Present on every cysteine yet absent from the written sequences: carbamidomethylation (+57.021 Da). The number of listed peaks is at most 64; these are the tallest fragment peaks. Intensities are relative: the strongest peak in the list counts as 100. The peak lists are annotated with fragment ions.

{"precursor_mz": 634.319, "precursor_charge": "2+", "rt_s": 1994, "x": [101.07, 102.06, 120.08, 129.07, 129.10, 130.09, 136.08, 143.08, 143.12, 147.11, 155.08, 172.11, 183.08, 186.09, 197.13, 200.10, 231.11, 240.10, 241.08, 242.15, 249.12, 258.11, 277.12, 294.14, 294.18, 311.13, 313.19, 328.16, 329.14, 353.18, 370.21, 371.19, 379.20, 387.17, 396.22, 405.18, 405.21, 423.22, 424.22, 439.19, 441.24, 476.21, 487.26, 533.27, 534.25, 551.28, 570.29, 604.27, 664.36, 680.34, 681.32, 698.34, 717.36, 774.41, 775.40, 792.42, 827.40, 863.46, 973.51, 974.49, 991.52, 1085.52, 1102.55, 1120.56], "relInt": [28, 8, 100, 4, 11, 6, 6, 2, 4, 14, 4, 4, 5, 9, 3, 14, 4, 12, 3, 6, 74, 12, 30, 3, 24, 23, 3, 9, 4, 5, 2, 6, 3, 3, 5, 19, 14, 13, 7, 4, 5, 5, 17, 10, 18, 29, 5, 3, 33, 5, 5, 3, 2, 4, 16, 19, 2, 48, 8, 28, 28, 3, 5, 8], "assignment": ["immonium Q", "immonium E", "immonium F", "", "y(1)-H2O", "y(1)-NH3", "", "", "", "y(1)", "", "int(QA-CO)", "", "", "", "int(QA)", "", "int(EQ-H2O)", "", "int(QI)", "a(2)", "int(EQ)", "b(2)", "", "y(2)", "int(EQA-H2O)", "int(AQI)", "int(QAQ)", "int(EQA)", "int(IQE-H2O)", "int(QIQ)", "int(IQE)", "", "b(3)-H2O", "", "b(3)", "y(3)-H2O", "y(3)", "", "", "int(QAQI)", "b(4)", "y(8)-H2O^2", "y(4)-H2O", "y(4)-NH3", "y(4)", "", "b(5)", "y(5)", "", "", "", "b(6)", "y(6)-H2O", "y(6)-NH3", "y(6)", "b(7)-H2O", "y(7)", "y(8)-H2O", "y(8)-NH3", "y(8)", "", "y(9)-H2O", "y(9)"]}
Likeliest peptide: FEQAQIQEFK
Assignment confidence: high, 99%
Next best: none close
Modifications: none; Elemental formula: C58H86N14O18; Monoisotopic mass: 1266.6245 Da; Intensity explained: 90%; Bond coverage: 9 of 9; Precursor neutral mass: 1266.623 Da; Termini: one end was not made by the enzyme; Order not shown by the fragments: none

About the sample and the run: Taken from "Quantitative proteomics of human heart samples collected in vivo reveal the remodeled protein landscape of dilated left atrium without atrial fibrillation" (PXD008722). The biological source of the sample is Homo sapiens. Sample details: material: right atrium biopsy; clinical group: mitral valve regurgitation; fraction: 1. The proteins had been digested by trypsin. The instrument in this experiment was Q Exactive; ions were fragmented by HCD.